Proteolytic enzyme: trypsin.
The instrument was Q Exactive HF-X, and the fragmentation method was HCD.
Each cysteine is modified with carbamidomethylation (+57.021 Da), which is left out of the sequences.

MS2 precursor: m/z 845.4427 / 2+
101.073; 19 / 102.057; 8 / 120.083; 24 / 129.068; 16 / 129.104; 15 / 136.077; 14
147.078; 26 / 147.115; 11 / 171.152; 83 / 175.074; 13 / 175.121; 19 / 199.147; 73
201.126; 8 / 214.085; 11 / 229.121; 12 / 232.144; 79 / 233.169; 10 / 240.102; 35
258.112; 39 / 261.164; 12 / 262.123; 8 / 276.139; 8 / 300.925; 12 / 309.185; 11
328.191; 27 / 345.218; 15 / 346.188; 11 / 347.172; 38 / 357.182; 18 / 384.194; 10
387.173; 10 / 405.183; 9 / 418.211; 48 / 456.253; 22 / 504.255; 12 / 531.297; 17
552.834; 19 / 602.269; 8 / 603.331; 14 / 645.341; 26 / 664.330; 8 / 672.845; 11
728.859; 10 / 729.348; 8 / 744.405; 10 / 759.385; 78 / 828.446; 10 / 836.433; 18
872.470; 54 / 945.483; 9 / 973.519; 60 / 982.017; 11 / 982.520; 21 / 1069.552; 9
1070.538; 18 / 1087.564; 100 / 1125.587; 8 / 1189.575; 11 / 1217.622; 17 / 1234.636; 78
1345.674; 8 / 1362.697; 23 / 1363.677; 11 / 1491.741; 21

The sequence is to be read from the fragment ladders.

Precursor m/z 845.4427, charge 2+, neutral mass 1688.871 Da.

y series, C-terminal residue first, counted from water plus a proton (19.018):
y1 175.121: +156.103 = R
y2 232.144: +57.023 = G
y3 347.172: +115.028 = D
y4 418.211: +71.039 = A
y5 531.297: +113.086 = L/I
y6 645.341: +114.044 = N
y7 759.385: +114.044 = N
y8 872.470: +113.085 = L/I
y9 973.519: +101.049 = T
y10 1087.564: +114.045 = N
y11 1234.636: +147.072 = F
y12 1362.697: +128.061 = Q
y13 1491.741: +129.044 = E
Intact peptide (MH+) less the final y ion: 198.14 = a gap consistent with V + V

We read the b series from the N-terminus, starting from a proton (1.007):
b2 199.147: +198.140 = a gap consistent with V + V
b3 328.191: +129.044 = E
b4 456.253: +128.062 = Q

Putting the steps together: (198.140 Da)EQFNTLNNLADGR. This is not a full sequence. Each L may be isoleucine.

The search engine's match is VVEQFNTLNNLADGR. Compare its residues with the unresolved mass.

The gap of 198.140 is VV, calculated 198.137.
Calculated mass 1688.848 Da; observed 1688.871 Da.

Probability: 99%
What each peak is: 1087.56 [y(10)], 171.15 [a(2)], 232.14 [y(2)], 1234.64 [y(11)], 759.39 [y(7)], 199.15 [b(2)], 973.52 [y(9)], 872.47 [y(8)], 418.21 [y(4)], 258.11 [EQ internal], 347.17 [y(3)], 240.10 [EQ-H2O internal], 328.19 [b(3)], 645.34 [y(6)], 120.08 [imm F], 1362.70 [y(12)], 456.25 [b(4)], 1491.74 [y(13)], 175.12 [y(1)], 101.07 [imm Q], 1070.54 [y(10)-NH3], 357.18 [VEQ internal], 836.43 [precursor-H2O++], 531.30 [y(5)], 504.26 [VEQF internal], 229.12 [VE internal], 672.85 [y(12)-H2O++], 387.17 [EQF-H2O internal], 405.18 [EQF internal], 1069.55 [y(10)-H2O], 201.13 [VE-CO internal], 262.12 [FN internal], 276.14 [QF internal], 1345.67 [y(12)-NH3], 102.06 [imm E]